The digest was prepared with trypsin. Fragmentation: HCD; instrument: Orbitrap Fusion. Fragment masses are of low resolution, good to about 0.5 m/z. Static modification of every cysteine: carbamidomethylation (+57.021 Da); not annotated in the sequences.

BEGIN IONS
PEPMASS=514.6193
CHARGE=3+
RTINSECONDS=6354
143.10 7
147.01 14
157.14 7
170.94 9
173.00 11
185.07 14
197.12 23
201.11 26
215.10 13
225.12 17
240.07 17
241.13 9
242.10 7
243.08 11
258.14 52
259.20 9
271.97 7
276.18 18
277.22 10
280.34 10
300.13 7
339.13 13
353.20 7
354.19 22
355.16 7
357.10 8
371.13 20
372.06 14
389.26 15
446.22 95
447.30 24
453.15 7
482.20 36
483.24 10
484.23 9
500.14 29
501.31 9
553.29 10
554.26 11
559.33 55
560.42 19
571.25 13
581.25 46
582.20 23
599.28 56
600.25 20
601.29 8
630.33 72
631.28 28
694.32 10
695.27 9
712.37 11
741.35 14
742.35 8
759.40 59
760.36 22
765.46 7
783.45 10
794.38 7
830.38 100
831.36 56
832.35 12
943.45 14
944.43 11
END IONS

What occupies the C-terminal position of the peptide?
That is lysine (K).

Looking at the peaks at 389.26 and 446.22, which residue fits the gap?
They sit 56.96 apart, and that matches glycine (G) (residue mass 57.02).

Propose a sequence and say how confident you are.
ELEQVLAEALGLEK (almost certain, 99%)

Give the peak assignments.
147.01 -> y1, 276.18 -> y2, 389.26 -> y3, 446.22 -> y4, 559.33 -> y5, 280.34 -> y5^2+, 630.33 -> y6, 759.40 -> y7, 830.38 -> y8, 943.45 -> y9, 243.08 -> b2, 500.14 -> b4, 599.28 -> b5, 300.13 -> b5^2+, 712.37 -> b6, 783.45 -> b7, 258.14 -> y2-H2O, 741.35 -> y7-H2O, 225.12 -> b2-H2O, 354.19 -> b3-H2O, 482.20 -> b4-H2O, 581.25 -> b5-H2O, 694.32 -> b6-H2O, 765.46 -> b7-H2O, 215.10 -> a2, 571.25 -> a5, 355.16 -> b3-H2O M+1, 447.30 -> y4 M+1, 483.24 -> b4-H2O M+1, 501.31 -> b4 M+1, 560.42 -> y5 M+1, 582.20 -> b5-H2O M+1, 600.25 -> b5 M+1, 631.28 -> y6 M+1, 760.36 -> y7 M+1, 831.36 -> y8 M+1, 944.43 -> y9 M+1

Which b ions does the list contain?
b2, b4, b5, b6 and b7.

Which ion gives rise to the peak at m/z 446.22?
m/z 446.22 is assigned as y4, that is, the last 4 residues (GLEK), charge 1+.